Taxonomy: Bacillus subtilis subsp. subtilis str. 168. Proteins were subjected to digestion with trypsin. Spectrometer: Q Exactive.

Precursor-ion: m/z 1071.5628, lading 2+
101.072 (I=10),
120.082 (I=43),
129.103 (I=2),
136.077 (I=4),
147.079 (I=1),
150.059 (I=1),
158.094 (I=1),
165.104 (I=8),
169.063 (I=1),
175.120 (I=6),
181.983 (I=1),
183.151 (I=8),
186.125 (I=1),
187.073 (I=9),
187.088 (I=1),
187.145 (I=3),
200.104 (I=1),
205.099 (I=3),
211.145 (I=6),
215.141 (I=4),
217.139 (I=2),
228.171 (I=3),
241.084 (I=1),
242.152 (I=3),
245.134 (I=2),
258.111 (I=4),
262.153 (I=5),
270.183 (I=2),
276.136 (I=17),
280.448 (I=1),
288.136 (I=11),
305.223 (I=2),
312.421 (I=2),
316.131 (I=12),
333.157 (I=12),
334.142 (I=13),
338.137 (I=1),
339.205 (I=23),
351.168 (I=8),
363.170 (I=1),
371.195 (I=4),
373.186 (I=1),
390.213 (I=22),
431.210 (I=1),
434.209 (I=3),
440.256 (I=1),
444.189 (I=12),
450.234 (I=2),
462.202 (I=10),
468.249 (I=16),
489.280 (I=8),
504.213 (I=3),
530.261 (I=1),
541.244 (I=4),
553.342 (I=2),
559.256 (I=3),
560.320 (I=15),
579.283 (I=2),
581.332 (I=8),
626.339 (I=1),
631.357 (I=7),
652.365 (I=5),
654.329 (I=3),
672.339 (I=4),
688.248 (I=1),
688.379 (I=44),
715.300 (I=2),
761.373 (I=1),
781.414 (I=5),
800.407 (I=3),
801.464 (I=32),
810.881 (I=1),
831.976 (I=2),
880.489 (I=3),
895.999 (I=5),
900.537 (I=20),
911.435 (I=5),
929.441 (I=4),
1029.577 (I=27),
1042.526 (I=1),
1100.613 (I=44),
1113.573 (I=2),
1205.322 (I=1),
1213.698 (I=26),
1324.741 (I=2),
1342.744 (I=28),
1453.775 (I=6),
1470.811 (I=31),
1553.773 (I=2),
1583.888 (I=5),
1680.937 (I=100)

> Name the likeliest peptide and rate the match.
{"EGFQPLQELAEVLGAAVGASR": 0.99}

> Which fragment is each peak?
m/z 175.120: y1
m/z 262.153: y2
m/z 390.213: y4
m/z 489.280: y5
m/z 560.320: y6
m/z 631.357: y7
m/z 688.379: y8
m/z 801.464: y9
m/z 900.537: y10
m/z 1029.577: y11
m/z 1100.613: y12
m/z 1213.698: y13
m/z 1342.744: y14
m/z 1470.811: y15
m/z 1583.888: y16
m/z 1680.937: y17
m/z 187.073: b2
m/z 334.142: b3
m/z 462.202: b4
m/z 559.256: b5
m/z 672.339: b6
m/z 800.407: b7
m/z 929.441: b8
m/z 1042.526: b9
m/z 1113.573: b10
m/z 158.094: y1-NH3
m/z 373.186: y4-NH3
m/z 1324.741: y14-H2O
m/z 1453.775: y15-NH3
m/z 831.976: y17-H2O^2
m/z 895.999: y18-H2O^2
m/z 169.063: b2-H2O
m/z 316.131: b3-H2O
m/z 444.189: b4-H2O
m/z 541.244: b5-H2O
m/z 654.329: b6-H2O
m/z 911.435: b8-H2O
m/z 434.209: a4
m/z 183.151: int. PL-CO
m/z 200.104: int. GAA
m/z 205.099: int. GF
m/z 211.145: int. PL
m/z 242.152: int. LQ
m/z 258.111: int. QE
m/z 270.183: int. VLG
m/z 276.136: int. FQ
m/z 333.157: int. GFQ
m/z 339.205: int. QPL
m/z 371.195: int. LQE
m/z 468.249: int. PLQE
m/z 581.332: int. PLQEL
m/z 101.072: imm. Q
m/z 120.082: imm. F

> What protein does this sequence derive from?
Electron transfer flavoprotein subunit alpha (etfA, P94551), residues 217 to 237.

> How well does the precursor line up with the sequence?
Theoretical m/z = 1071.5631, thus error = -0.3 ppm.